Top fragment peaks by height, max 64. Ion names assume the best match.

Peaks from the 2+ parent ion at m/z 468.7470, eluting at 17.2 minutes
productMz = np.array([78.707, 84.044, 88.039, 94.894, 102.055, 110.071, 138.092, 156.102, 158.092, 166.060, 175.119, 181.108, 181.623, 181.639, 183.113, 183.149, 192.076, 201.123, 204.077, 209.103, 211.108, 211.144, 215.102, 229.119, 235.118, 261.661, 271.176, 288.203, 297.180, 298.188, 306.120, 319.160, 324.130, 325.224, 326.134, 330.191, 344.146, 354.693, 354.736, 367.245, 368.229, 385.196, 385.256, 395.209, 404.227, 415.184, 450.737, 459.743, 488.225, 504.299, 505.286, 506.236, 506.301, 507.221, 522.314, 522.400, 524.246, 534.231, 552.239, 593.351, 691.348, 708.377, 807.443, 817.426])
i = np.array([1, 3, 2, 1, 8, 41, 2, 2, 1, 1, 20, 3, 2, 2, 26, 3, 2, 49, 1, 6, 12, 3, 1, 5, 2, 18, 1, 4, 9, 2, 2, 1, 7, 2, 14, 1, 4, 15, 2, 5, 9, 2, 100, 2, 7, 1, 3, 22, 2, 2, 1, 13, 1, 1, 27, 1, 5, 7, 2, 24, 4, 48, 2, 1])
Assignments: 84.04 = imm(E-H2O) | 88.04 = imm(D) | 102.06 = a1 | 110.07 = imm(H) | 158.09 = y1-NH3 | 175.12 = y1 | 181.11 = internal-AH-CO | 183.15 = internal-PI-CO | 201.12 = a2 | 209.10 = internal-AH | 211.11 = b2-H2O | 211.14 = internal-PI | 215.10 = internal-VD | 229.12 = b2 | 235.12 = internal-HP | 261.66 = y4++ | 271.18 = y2-NH3 | 288.20 = y2 | 297.18 = y5++ | 324.13 = internal-DAH | 326.13 = b3-H2O | 344.15 = b3 | 354.69 = y6++ | 367.25 = y3-H2O | 368.23 = y3-NH3 | 385.26 = y3 | 404.23 = y7++ | 415.18 = b4 | 459.74 = parent-H2O++ | 505.29 = y4-NH3 | 522.31 = y4 | 524.25 = a5 | 534.23 = b5-H2O | 552.24 = b5 | 593.35 = y5 | 691.35 = y6-NH3 | 708.38 = y6 | 807.44 = y7
Sequences that fit:
1) EVDAHPIR: 50%
2) EVDAHPLR: 50%
I/L variants: identical fragment masses.
Measured neutral mass: 935.479 Da

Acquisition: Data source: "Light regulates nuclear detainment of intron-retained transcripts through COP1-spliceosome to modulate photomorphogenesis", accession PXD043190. Organism of origin: Arabidopsis thaliana. Protease for the digest: trypsin. Peptides were fragmented with HCD and the spectra were recorded on Orbitrap Fusion.